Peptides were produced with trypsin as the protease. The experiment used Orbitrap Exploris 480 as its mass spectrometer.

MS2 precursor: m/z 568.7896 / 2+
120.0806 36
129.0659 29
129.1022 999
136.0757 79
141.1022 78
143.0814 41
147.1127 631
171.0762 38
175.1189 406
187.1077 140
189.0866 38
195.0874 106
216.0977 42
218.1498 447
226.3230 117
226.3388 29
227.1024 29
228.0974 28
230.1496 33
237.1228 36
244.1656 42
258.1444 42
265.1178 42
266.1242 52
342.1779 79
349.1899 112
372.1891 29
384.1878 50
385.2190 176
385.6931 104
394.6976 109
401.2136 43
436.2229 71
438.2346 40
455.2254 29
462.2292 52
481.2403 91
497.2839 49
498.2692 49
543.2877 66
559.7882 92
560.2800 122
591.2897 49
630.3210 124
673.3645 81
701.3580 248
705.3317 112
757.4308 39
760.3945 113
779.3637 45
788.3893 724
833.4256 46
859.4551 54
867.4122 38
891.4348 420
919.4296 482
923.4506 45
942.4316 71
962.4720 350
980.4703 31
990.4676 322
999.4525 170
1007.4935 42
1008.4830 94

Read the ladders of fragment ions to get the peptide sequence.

For precursor m/z 568.7896 and charge 2+: neutral mass 1135.565 Da.

Reading from the C-terminal end, the y series starts at water plus a proton (19.018):
y1 147.1127: +128.0949 = K
y2 218.1498: +71.0371 = A
y3 349.1899: +131.0401 = M
y4 436.2229: +87.0330 = S
y? 980.4703: +544.2474 = an unread stretch
Subtract the last y ion from the whole peptide (MH+): 156.10 = R

b-ion series, N-terminus onward, starting at 1.007 (a proton):
b? 385.2190: +384.2117 = an unread stretch
b? 543.2877: +158.0687 = a gap consistent with A + S, or G + T
b? 630.3210: +87.0333 = S
b? 701.3580: +71.0370 = A
b? 788.3893: +87.0313 = S
b? 919.4296: +131.0403 = M
b? 990.4676: +71.0380 = A
Step from the final b ion to the whole peptide (MH+ - H2O): 128.09 = K

b 385.2190 plus y 980.4703 differs from the neutral mass plus two protons by 228.11 = a gap consistent with D + L/I, or E + V, or M + P

Sequence with mass gaps: R{228.11}{158.0687}SASMAK.

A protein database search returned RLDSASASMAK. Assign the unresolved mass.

228.11: LD, 228.111 by calculation
158.0687: SA, 158.069 by calculation
The whole peptide comes to 1135.566 Da, against 1135.565 measured.

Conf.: confident
Explained peaks: y1-H2O at 129.1022, y1 at 147.1127, y2 at 218.1498, b7-H2O(2+) at 342.1779, y3 at 349.1899, b3 at 385.2190, b8-H2O(2+) at 385.6931, b8(2+) at 394.6976, y4 at 436.2229, b4-NH3 at 455.2254, b5 at 543.2877, precursor-H2O(2+) at 559.7882, precursor-NH3(2+) at 560.2800, b6 at 630.3210, a7 at 673.3645, b7 at 701.3580, a8 at 760.3945, b8 at 788.3893, a9 at 891.4348, b9 at 919.4296, a10 at 962.4720, y10 at 980.4703, b10 at 990.4676